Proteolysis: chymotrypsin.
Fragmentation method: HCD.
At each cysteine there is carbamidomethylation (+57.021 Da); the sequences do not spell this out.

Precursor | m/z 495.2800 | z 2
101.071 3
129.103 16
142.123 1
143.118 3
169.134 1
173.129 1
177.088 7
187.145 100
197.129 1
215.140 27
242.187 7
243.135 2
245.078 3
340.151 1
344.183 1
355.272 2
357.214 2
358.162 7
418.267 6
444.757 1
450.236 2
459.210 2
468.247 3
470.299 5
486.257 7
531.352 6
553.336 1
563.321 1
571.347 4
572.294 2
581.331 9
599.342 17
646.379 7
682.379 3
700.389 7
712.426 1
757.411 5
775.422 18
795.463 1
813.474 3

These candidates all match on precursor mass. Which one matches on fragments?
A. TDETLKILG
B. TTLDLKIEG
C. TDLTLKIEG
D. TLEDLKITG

D
Matches among the b and y ions: 1 for A, 1 for B, 1 for C and 12 for D.

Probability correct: 99%
Explained peaks: 177.088 y2, 187.145 a2, 197.129 b2-H2O, 215.140 b2, 242.187 LK internal, 243.135 LE internal, 245.078 ED internal, 340.151 LED-H2O internal, 344.183 b3, 355.272 LKI internal, 357.214 DLK internal, 358.162 LED internal, 418.267 y4, 444.757 y8++, 459.210 b4, 470.299 DLKI internal, 486.257 EDLK internal, 531.352 y5, 572.294 b5, 646.379 y6, 682.379 b6-H2O, 700.389 b6, 757.411 y7-H2O, 775.422 y7, 795.463 b7-H2O, 813.474 b7